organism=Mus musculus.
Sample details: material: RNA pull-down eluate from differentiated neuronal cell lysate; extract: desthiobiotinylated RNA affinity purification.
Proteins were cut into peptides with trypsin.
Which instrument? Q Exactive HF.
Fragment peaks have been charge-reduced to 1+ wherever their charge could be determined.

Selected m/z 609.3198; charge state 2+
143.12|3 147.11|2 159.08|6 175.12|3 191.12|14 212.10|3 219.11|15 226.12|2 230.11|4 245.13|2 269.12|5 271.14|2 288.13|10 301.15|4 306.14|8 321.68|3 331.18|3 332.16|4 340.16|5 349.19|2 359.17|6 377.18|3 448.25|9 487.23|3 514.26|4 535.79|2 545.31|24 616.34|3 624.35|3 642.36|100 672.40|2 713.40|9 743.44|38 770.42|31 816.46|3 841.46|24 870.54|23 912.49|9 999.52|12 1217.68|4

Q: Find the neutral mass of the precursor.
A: Taking the proton mass 1.00728 off the m/z and then multiplying by 2 gives 1216.625 Da.

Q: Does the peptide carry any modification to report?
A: No, nothing to report.

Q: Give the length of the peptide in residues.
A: Length: 13 residues.

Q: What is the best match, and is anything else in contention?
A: FASAAGAPPPGFK
Reliability: 0.99
Also possible: none

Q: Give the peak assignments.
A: 147.11 is y1 | 159.08 is internal AS | 191.12 is a2 | 212.10 is internal ASA-18 | 219.11 is b2 | 226.12 is internal GAP | 230.11 is internal ASA | 271.14 is internal AAGA | 288.13 is b3-18 | 301.15 is internal ASAA | 306.14 is b3 | 321.68 is y6^2+ | 349.19 is a4 | 359.17 is b4-18 | 377.18 is b4 | 448.25 is y4 | 487.23 is b6-18 | 535.79 is y12^2+ | 545.31 is y5 | 642.36 is y6 | 713.40 is y7 | 770.42 is y8 | 841.46 is y9 | 912.49 is y10 | 999.52 is y11

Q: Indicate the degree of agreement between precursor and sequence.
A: The error is +0.8 ppm, given a calculated m/z of 609.3193.

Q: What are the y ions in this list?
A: y1, y4, y5, y6, y7, y8, y9, y10, y11 and y12.

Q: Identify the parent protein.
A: Store-operated calcium entry-associated regulatory factor (Saraf, Q8R3Q0), residues 212 to 224.

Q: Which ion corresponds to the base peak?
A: The signal at m/z 642.36 corresponds to y6, namely the last 6 residues (PPPGFK), charge 1+.